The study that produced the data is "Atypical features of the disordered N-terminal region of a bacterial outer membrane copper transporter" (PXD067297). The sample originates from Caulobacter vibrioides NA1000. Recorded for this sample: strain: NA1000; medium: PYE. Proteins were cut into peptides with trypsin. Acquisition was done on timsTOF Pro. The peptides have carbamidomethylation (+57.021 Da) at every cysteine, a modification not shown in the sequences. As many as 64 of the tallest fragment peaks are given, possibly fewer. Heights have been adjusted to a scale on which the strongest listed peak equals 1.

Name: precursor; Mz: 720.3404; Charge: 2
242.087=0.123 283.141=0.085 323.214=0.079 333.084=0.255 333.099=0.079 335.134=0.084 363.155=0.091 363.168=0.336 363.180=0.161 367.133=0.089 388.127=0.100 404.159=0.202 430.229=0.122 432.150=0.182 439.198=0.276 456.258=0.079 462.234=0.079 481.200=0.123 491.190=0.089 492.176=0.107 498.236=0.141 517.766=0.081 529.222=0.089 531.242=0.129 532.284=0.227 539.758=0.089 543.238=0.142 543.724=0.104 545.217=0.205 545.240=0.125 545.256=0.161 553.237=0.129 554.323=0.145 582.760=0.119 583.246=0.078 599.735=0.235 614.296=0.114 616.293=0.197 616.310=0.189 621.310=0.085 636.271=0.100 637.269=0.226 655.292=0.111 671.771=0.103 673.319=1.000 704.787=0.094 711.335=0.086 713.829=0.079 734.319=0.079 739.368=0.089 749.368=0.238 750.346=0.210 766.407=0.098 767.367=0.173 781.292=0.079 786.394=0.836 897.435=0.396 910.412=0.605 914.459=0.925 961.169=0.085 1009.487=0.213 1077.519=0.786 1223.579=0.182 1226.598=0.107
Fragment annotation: 430.229 y(4), 545.256 y(5) +D, 616.293 y(6) +A, 673.319 y(7) +G, 786.394 y(8) +L, 914.459 y(9) +Q, 1077.519 y(10) +Y, 363.168 b(3) +TNF, 767.367 b(6) +YQL, 655.292 y(7)-H2O, 897.435 y(9)-NH3, 636.271 b(5)-H2O, 637.269 b(5)-NH3, 749.368 b(6)-H2O, 750.346 b(6)-NH3, 711.335 precursor-H2O²⁺, 439.198 internal-FYQ, 462.234 internal-YQLG, 553.237 internal-NFYQ
Rank 1: TNFYQLGADGEPK
Posterior probability: 99%
Mods: none; Formula: C64H94N16O22; Cleavages seen: 7 of 12; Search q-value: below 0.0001; Protein match: NAD-specific glutamate dehydrogenase GdhZ (gdhZ, A0A0H3C571); Position in protein: 746-758; Organism: Caulobacter vibrioides; Order not fixed by the main ion series: T1-F3, G10-K13